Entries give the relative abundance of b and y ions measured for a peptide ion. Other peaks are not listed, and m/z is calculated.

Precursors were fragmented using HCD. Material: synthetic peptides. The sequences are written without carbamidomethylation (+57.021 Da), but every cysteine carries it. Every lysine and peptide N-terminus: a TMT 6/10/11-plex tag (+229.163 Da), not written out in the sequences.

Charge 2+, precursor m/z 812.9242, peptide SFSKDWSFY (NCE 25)
"317.202","60" [b(1)]
"329.150","30" [y(2)]
"454.784","50" [b(4)++]
"464.271","40" [b(2)]
"512.297","1000" [b(5)++]
"551.303","10" [b(3)]
"602.261","10" [y(4)]
"605.337","150" [b(6)++]
"648.853","320" [b(7)++]
"722.387","330" [b(8)++]
"1023.588","20" [b(5)]
"1161.578","20" [y(7)]
"1308.646","10" [y(8)]

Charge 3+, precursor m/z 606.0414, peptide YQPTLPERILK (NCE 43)
"376.276","633" [y(1)]
"379.776","100" [y(4)++]
"393.234","800" [b(1)]
"489.360","500" [y(2)]
"492.824","100" [y(6)++]
"521.292","1000" [b(2)]
"602.444","267" [y(3)]
"607.840","67" [b(8)++]
"618.345","67" [b(3)]
"648.416","100" [y(9)++]
"712.445","33" [y(10)++]
"719.393","333" [b(4)]
"832.477","167" [b(5)]
"984.640","133" [y(6)]
"1058.572","33" [b(7)]
"1198.772","33" [y(8)]
"1295.825","133" [y(9)]

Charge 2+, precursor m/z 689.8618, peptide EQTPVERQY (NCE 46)
"182.081","110" [y(1)]
"310.140","90" [y(2)]
"359.213","590" [b(1)]
"466.241","290" [y(3)]
"487.271","820" [b(2)]
"588.319","1000" [b(3)]
"595.283","60" [y(4)]
"685.372","100" [b(4)]
"694.352","70" [y(5)]
"784.440","220" [b(5)]
"791.405","270" [y(6)]
"892.452","50" [y(7)]
"913.483","150" [b(6)]
"1020.511","100" [y(8)]

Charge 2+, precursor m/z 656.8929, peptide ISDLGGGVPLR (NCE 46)
"175.119","940" [y(1)]
"271.176","330" [y(5)++]
"288.203","40" [y(2)]
"343.254","290" [b(1)]
"385.256","390" [y(3)]
"430.286","150" [b(2)]
"484.324","40" [y(4)]
"541.346","50" [y(5)]
"545.313","1000" [b(3)]
"598.367","60" [y(6)]
"655.389","140" [y(7)]
"658.397","150" [b(4)]
"715.419","150" [b(5)]
"768.473","790" [y(8)]
"772.440","330" [b(6)]
"829.462","740" [b(7)]
"883.500","70" [y(9)]
"928.530","90" [b(8)]
"970.532","170" [y(10)]

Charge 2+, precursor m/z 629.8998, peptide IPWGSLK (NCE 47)
"343.254","920" [b(1)]
"376.276","1000" [y(1)]
"440.307","50" [b(2)]
"489.360","310" [y(2)]
"576.392","190" [y(3)]
"626.386","10" [b(3)]
"633.413","520" [y(4)]
"683.408","10" [b(4)]
"770.440","20" [b(5)]
"819.493","190" [y(5)]
"916.545","230" [y(6)]

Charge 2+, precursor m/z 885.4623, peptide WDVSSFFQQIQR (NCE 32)
"175.119","310" [y(1)]
"303.178","80" [y(2)]
"416.250","400" [b(1)]
"531.276","1000" [b(2)]
"544.320","60" [y(4)]
"630.345","280" [b(3)]
"672.379","80" [y(5)]
"717.377","200" [b(4)]
"804.409","170" [b(5)]
"819.447","110" [y(6)]
"951.477","320" [b(6)]
"966.516","110" [y(7)]
"1053.548","180" [y(8)]
"1098.546","220" [b(7)]
"1140.580","350" [y(9)]
"1226.604","170" [b(8)]
"1239.648","560" [y(10)]
"1354.663","510" [b(9)]
"1467.747","70" [b(10)]
"1595.806","90" [b(11)]

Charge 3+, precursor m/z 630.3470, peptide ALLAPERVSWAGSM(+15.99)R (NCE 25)
"175.119","500" [y(1)]
"490.808","1000" [b(7)++]
"533.267","1000" [y(9)++]
"598.413","1000" [b(4)]
"857.961","500" [b(14)++]

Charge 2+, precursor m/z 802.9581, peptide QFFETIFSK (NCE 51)
"358.229","1000" [b(1)]
"376.276","140" [y(1)]
"463.308","150" [y(2)]
"505.297","390" [b(2)]
"610.376","90" [y(3)]
"652.366","170" [b(3)]
"723.460","20" [y(4)]
"781.408","190" [b(4)]
"824.508","10" [y(5)]
"882.456","40" [b(5)]

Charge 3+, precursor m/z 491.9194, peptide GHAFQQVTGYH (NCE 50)
"156.077","1000" [y(1)]
"212.629","400" [b(2)++]
"248.147","120" [b(3)++]
"287.192","330" [b(1)]
"319.140","90" [y(2)]
"321.682","40" [b(4)++]
"376.162","60" [y(3)]
"385.711","70" [b(5)++]
"424.251","910" [b(2)]
"477.209","60" [y(4)]
"495.288","420" [b(3)]
"576.278","10" [y(5)]
"642.356","80" [b(4)]
"770.415","20" [b(5)]

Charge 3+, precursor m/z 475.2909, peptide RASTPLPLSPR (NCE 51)
"175.119","979" [y(1)]
"193.639","771" [b(1)++]
"229.158","250" [b(2)++]
"272.172","667" [y(2)]
"272.674","229" [b(3)++]
"323.198","271" [b(4)++]
"359.204","438" [y(3)]
"371.724","167" [b(5)++]
"386.271","312" [b(1)]
"428.266","167" [b(6)++]
"457.308","83" [b(2)]
"472.288","500" [y(4)]
"544.340","229" [b(3)]
"569.341","1000" [y(5)]
"645.388","146" [b(4)]
"682.425","62" [y(6)]
"742.441","42" [b(5)]
"779.477","62" [y(7)]
"855.525","42" [b(6)]

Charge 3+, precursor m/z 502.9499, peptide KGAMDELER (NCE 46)
"175.119","1000" [y(1)]
"294.218","40" [b(1)++]
"304.162","60" [y(2)]
"322.728","60" [b(2)++]
"358.247","170" [b(3)++]
"417.246","190" [y(3)]
"423.767","90" [b(4)++]
"481.281","990" [b(5)++]
"545.802","190" [b(6)++]
"546.288","470" [y(4)]
"602.344","20" [b(7)++]
"661.315","60" [y(5)]
"666.865","20" [b(8)++]
"792.356","40" [y(6)]
"863.393","30" [y(7)]
"920.414","100" [y(8)]
"961.554","50" [b(5)]
"1090.597","30" [b(6)]

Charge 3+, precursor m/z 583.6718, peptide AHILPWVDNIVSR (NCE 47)
"175.119","110" [y(1)]
"219.637","70" [b(2)++]
"262.151","40" [y(2)]
"276.179","30" [b(3)++]
"301.207","440" [b(1)]
"361.219","40" [y(3)]
"438.266","1000" [b(2)]
"474.303","20" [y(4)]
"551.350","180" [b(3)]
"588.346","130" [y(5)]
"664.434","40" [b(4)]
"703.373","60" [y(6)]
"802.442","50" [y(7)]
"988.521","30" [y(8)]
"1085.574","20" [y(9)]

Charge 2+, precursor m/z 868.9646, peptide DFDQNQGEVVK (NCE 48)
"345.197","1000" [b(1)]
"376.276","440" [y(1)]
"475.344","190" [y(2)]
"492.266","190" [b(2)]
"574.413","80" [y(3)]
"607.292","860" [b(3)]
"735.351","120" [b(4)]
"760.477","30" [y(5)]
"849.394","100" [b(5)]
"977.453","20" [b(6)]
"1034.474","30" [b(7)]
"1163.517","30" [b(8)]

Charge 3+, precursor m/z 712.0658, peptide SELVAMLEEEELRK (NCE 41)
"266.692","30" [y(2)++]
"317.202","200" [b(1)]
"323.234","400" [y(3)++]
"376.276","690" [y(1)]
"387.755","160" [y(4)++]
"446.245","700" [b(2)]
"452.277","220" [y(5)++]
"516.798","200" [y(6)++]
"559.329","740" [b(3)]
"581.319","50" [y(7)++]
"637.861","50" [y(8)++]
"645.461","110" [y(3)]
"658.397","690" [b(4)]
"703.382","100" [y(9)++]
"729.434","1000" [b(5)]
"738.900","170" [y(10)++]
"774.503","80" [y(4)]
"788.434","140" [y(11)++]
"844.976","80" [y(12)++]
"860.475","520" [b(6)]
"879.961","60" [b(13)++]
"903.546","80" [y(5)]
"909.498","60" [y(13)++]
"973.559","160" [b(7)]
"1032.589","110" [y(6)]
"1102.602","130" [b(8)]
"1161.631","160" [y(7)]
"1274.715","160" [y(8)]
"1360.687","30" [b(10)]
"1405.756","140" [y(9)]
"1476.793","230" [y(10)]
"1489.729","30" [b(11)]
"1575.861","70" [y(11)]
"1602.813","20" [b(12)]